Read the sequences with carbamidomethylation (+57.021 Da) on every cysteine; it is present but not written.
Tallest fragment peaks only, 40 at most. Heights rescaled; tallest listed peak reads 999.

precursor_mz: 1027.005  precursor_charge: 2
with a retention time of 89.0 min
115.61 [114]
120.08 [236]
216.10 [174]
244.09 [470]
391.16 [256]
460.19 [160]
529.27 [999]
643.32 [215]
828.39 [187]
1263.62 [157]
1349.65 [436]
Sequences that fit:
* NEFSLLSSSFLANNPGNNK - highly likely
Bond coverage: 6 of 18
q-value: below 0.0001
Source protein: Dolichyl-diphosphooligosaccharide--protein glycosyltransferase subunit 3B (LOC101256748, A0A3Q7FFF4)
Location: 90-108
Taxon: Solanum lycopersicum
Observed mass: 2051.995 Da
Residues whose order the peaks leave open: N1-E2, S4-L6, S7-L11, A12-N13, P15-K19
Peak assignments: y5 at 529.27, y6 at 643.32, y8 at 828.39, y13 at 1349.65, b2 at 244.09, b3 at 391.16, b4-H2O at 460.19, a2 at 216.10, imm(F) at 120.08

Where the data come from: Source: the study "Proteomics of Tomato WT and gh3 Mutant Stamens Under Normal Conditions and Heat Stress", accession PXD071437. The sample material stems from Solanum lycopersicum. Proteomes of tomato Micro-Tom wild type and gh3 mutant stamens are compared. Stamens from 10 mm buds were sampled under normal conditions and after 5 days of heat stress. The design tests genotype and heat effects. Stamens ground, lysed in SDT buffer, FASP tryptic digestion, nano-UPLC coupled to Q Exactive Plus orbitrap mass spectrometer. Sample conditions: strain: Micro-Tom; material: stamens from 10 mm floral buds. Proteins were digested with trypsin.